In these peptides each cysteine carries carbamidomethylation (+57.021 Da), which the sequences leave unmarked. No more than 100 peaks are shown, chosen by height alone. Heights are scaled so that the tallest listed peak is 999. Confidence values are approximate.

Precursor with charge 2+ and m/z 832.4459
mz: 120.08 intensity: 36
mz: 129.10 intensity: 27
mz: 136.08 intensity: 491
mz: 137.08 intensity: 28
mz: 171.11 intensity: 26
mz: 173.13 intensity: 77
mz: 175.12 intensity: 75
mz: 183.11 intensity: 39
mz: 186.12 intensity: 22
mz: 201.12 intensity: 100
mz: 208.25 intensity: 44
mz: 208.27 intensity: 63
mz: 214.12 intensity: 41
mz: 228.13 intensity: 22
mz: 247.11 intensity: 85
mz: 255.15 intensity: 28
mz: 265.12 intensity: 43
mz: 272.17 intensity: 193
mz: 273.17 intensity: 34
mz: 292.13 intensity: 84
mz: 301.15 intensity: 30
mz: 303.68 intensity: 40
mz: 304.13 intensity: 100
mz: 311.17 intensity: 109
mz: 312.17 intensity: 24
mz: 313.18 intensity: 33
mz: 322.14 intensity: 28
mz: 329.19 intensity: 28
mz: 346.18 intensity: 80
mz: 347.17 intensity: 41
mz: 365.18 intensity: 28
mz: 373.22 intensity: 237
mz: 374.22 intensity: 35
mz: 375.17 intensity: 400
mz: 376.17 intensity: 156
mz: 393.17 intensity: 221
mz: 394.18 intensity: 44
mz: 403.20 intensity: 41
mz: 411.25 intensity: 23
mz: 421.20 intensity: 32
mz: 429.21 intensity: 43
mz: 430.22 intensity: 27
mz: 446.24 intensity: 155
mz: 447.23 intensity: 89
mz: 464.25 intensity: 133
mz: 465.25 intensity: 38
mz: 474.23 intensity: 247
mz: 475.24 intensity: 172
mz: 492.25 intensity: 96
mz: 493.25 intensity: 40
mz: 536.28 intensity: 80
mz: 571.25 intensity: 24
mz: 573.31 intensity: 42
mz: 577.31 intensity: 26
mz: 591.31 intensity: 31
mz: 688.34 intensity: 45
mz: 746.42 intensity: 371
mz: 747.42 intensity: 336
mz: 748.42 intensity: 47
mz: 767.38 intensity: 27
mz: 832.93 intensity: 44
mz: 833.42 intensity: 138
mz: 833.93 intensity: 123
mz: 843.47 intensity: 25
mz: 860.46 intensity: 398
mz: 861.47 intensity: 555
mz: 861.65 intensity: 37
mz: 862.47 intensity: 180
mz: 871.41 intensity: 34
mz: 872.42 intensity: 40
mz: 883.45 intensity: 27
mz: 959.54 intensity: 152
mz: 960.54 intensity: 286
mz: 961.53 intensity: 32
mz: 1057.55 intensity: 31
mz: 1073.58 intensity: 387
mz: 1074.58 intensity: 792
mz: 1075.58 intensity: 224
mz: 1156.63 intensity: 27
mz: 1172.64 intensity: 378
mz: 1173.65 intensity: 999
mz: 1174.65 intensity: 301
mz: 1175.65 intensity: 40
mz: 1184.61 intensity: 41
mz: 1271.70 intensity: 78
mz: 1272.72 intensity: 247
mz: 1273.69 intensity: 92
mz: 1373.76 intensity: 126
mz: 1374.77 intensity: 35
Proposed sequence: AGYTVVNVNPLYTPR 99%
Elemental formula: C76H118N20O22; Theoretical neutral mass: 1662.8730 Da; Mass error: +2.6 ppm; Explained intensity: 50%; Cleavages seen: 11 of 14; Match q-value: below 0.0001; Observed mass: 1662.877 Da; Order not fixed by the main ion series: A1-Y3, P10-L11
What each peak is: 136.08 imm(Y) | 375.17 b4-H2O | 860.46 y7 | 1073.58 y9 | 1172.64 y10 | 746.42 y6 | 747.42 y6 isotope | 474.23 b5-H2O | 373.22 y3 | 393.17 b4 | 272.17 y2 | 376.17 b4-H2O isotope | 959.54 y8 | 464.25 a5 | 311.17 internal-VNP | 201.12 internal-TV | 304.13 internal-GYT-H2O | 492.25 b5 | 247.11 internal-YT-H2O | 292.13 b3 | 536.28 y4 | 1271.70 y11 | 173.13 internal-TV-CO | 175.12 y1 | 748.42 y6 2nd isotope | 688.34 b7-NH3 | 394.18 b4 isotope | 265.12 internal-YT | 573.31 b6-H2O | 214.12 internal-VN | 183.11 internal-TV-H2O | 465.25 a5 isotope | 374.22 y3 isotope | 273.17 y2 isotope | 313.18 internal-VVN | 591.31 b6 | 322.14 internal-GYT | 365.18 a4 | 255.15 y2-NH3 | 137.08 imm(Y) isotope | 186.12 internal-VN-CO

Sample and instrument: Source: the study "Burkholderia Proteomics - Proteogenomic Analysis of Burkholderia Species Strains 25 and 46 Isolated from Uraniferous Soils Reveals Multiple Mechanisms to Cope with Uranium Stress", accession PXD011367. The sample is from Burkholderia sp. H5.7(2011). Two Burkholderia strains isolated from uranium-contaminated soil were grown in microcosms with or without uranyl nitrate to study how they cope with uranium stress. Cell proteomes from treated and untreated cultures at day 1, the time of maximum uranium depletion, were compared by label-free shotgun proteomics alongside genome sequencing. Experimental condition: strain: SRS-46; genome: SAMN08567954; material: cells; treatment: uranyl nitrate; dose: 1000 µM uranium; time: 1 day; medium: 4 M medium with 0.04% yeast extract. The sample was digested using trypsin. The spectra were recorded on Q Exactive.